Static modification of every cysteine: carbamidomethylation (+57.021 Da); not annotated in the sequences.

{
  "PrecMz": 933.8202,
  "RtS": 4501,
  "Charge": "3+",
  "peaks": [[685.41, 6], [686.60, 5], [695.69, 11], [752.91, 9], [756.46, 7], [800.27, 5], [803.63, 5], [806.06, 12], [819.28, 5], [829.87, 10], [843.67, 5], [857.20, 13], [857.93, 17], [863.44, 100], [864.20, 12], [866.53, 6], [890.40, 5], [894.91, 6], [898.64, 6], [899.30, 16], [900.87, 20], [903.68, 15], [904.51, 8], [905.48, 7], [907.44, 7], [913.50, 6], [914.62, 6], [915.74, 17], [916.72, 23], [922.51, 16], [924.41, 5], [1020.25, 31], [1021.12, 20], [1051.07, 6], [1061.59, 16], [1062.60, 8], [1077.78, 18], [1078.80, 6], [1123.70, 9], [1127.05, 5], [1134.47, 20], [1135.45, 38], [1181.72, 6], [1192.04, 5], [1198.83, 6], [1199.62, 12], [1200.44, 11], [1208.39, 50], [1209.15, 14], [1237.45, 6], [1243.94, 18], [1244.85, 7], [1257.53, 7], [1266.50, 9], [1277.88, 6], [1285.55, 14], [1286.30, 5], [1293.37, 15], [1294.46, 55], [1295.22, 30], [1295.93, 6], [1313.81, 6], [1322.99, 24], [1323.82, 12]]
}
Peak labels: 685.41 = y6, 756.46 = y7 +A, 1061.59 = y10 +GTF, 695.69 = y13 2+ +SLK, 752.91 = y14 2+ +D, 1020.25 = y19 2+, 1077.78 = y20 2+ +D, 1134.47 = y21 2+ +N, 1208.39 = y22 2+ +F, 1243.94 = y23 2+ +A, 1294.46 = y24 2+ +T, 863.44 = y24 3+, 898.64 = b17 2+, 1266.50 = b24 2+, 1322.99 = b25 2+ +L, 913.50 = b9-H2O, 806.06 = b15 2+ or y22 3+, 1062.60 = y10 isotope
ID: VITAFNDGLNHLDSLKGTFASLSELH (99%)
Modifications: none
Elemental formula: C125H195N33O40
Calculated mass: 2798.4239 Da
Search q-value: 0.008
Cleavage: one end was not made by the enzyme
Residues the ladder does not order: V1-I2, G8-L12, S14-K16, T18-F19, S21-E24

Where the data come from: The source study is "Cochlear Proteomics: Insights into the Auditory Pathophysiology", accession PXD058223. In terms of species, the sample is from Mus musculus. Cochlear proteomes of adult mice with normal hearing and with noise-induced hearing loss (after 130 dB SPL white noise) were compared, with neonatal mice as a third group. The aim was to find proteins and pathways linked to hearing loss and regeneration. Sample conditions: strain: BALB/c; material: cochlea. Peptides were generated by digestion with trypsin. The mass spectrometer used was LTQ Orbitrap Velos, with CID as the fragmentation method. Fragments were measured at unit resolution, so match them within 0.5 m/z.